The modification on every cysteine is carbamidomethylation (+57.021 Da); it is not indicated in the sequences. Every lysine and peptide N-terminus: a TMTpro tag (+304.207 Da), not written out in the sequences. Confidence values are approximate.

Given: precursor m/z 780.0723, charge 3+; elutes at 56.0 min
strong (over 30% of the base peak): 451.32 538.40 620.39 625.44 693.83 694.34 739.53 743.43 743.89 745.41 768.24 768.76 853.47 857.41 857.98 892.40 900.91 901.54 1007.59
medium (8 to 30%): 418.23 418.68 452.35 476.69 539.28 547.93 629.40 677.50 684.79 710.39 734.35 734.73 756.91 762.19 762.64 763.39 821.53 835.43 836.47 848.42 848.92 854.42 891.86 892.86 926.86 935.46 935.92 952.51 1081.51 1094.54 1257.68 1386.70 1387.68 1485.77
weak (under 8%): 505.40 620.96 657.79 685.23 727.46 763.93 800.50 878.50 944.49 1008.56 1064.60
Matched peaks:
mz,ion
451.32,y1 +K
538.40,y2 +S
625.44,y3 +S
739.53,y4 +N
853.47,y5 +N
952.51,y6 +V
1081.51,y7 +E
505.40,b2 +LS
677.50,b4 +TA
821.53,b6 +GS
878.50,b7 +G
1007.59,b8 +E
1094.54,b9 +S
547.93,b9(2+)
1257.68,b10 +Y
629.40,b10(2+)
1386.70,b11 +E
693.83,b11(2+)
1485.77,b12 +V
743.43,b12(2+)
800.50,b13(2+) +N
857.41,b14(2+) +N
900.91,b15(2+) +S
944.49,b16(2+) +S
835.43,y5-H2O
836.47,y5-NH3
1064.60,y7-NH3
620.39,b10-H2O(2+)
684.79,b11-H2O(2+)
848.42,b14-H2O(2+)
418.23,b1 or y5-H2O(2+)
734.35,b5 or b12-H2O(2+)
935.46,b16-H2O(2+) or y6-NH3
452.35,y1 13C
539.28,y2 13C
854.42,y5 13C
1008.56,b8 13C
1387.68,b11 13C
What it could be:
  LSTAGSGESYEVNNSSK - high
Elemental formula: C86[13C]14H162N22[15N]4O37
Precursor mass error: +0.2 ppm
Explained intensity: 66%
Bonds covered: 13 of 16
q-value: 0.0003
From protein: Putative lipoprotein (KY5_4392c, A0A291QC87)
Taxon: Streptomyces formicae
Observed mass: 2337.195 Da
Order taken from the database: L1-S2, T3-A4, G5-S6

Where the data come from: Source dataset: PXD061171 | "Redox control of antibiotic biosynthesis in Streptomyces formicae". Sample organism: Streptomyces formicae. Conditions of this sample: material: whole-cell biomass; medium: SFM agar; time: 5 days growth. The peptides come from proteins digested with trypsin. Fragmentation: CID; instrument: Orbitrap Eclipse. Fragment masses are of low resolution, good to about 0.5 m/z.